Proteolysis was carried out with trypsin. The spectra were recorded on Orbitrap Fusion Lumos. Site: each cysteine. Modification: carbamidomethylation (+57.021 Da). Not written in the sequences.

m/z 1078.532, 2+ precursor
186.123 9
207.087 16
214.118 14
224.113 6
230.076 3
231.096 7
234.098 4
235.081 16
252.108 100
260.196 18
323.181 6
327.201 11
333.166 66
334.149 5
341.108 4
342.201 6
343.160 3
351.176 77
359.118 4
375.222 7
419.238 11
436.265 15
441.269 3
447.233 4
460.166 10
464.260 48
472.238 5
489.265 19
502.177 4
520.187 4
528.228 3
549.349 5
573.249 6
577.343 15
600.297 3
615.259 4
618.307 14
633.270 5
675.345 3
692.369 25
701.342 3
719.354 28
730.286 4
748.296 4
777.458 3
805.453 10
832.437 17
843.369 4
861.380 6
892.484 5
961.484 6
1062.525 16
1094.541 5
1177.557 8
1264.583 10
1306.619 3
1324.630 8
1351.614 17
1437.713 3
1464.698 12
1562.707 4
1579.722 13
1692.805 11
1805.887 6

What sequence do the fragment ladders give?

The precursor sits at m/z 1078.532 with charge 2+, so the neutral mass is 2155.049 Da.

y-ion series, C-terminus onward, starting at 19.018 (water plus a proton):
y2 260.196: +241.178 = a gap that may be K + L/I (this step gives no order)
y3 375.222: +115.026 = D
y4 489.265: +114.043 = N
y5 618.307: +129.042 = E
y6 719.354: +101.047 = T
y7 832.437: +113.083 = L/I
y8 961.484: +129.047 = E
y9 1062.525: +101.041 = T
y10 1177.557: +115.032 = D
y11 1264.583: +87.026 = S
y12 1351.614: +87.031 = S
y13 1464.698: +113.084 = L/I
y14 1579.722: +115.024 = D
y15 1692.805: +113.083 = L/I
y16 1805.887: +113.082 = L/I
What is left from the last y ion to MH+: 350.17 = a gap, left open

b series from the N-terminal end, starting value H+ (1.007):
b2 252.108: +251.101 = a gap that may be H + N (this step gives no order)
b3 351.176: +99.068 = V
b4 464.260: +113.084 = L/I
b5 577.343: +113.083 = L/I
b6 692.369: +115.026 = D
b7 805.453: +113.084 = L/I
b8 892.484: +87.031 = S
b10 1094.541: +202.057 = a gap that may be D + S (this step gives no order)
b12 1324.630: +230.089 = a gap that may be E + T, or M + V (this step gives no order)
b13 1437.713: +113.083 = L/I

From these steps alone: [251.101 Da]VLLDLSSDTELTEND[241.178 Da]. L = Leu or Ile.

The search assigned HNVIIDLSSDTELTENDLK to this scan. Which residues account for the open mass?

- HN: calculated 251.102, observed 251.101
- LK: calculated 241.179, observed 241.178
Whole peptide: calculated 2155.064 Da, measured 2155.049.

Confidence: 98%
Fragment assignments: 186.123 -> int NV-CO; 214.118 -> int NV; 224.113 -> a2; 230.076 -> int ND; 231.096 -> int TE; 234.098 -> b2-H2O; 235.081 -> b2-NH3; 252.108 -> b2; 260.196 -> y2; 323.181 -> a3; 327.201 -> int NVI; 333.166 -> b3-H2O; 334.149 -> b3-NH3; 341.108 -> int END-H2O; 342.201 -> int IID; 343.160 -> int NDL; 351.176 -> b3; 359.118 -> int END; 375.222 -> y3; 436.265 -> a4; 441.269 -> int VIID; 447.233 -> b4-NH3; 460.166 -> int TEND; 464.260 -> b4; 472.238 -> y4-NH3; 489.265 -> y4; 549.349 -> a5; 577.343 -> b5; 600.297 -> y5-H2O; 618.307 -> y5; 675.345 -> b6-NH3; 692.369 -> b6; 701.342 -> y6-H2O; 719.354 -> y6; 777.458 -> a7; 805.453 -> b7; 832.437 -> y7; 892.484 -> b8; 961.484 -> y8; 1062.525 -> y9; 1094.541 -> b10; 1177.557 -> y10; 1264.583 -> y11; 1306.619 -> b12-H2O; 1324.630 -> b12; 1351.614 -> y12; 1437.713 -> b13; 1464.698 -> y13; 1562.707 -> y14-NH3; 1579.722 -> y14; 1692.805 -> y15; 1805.887 -> y16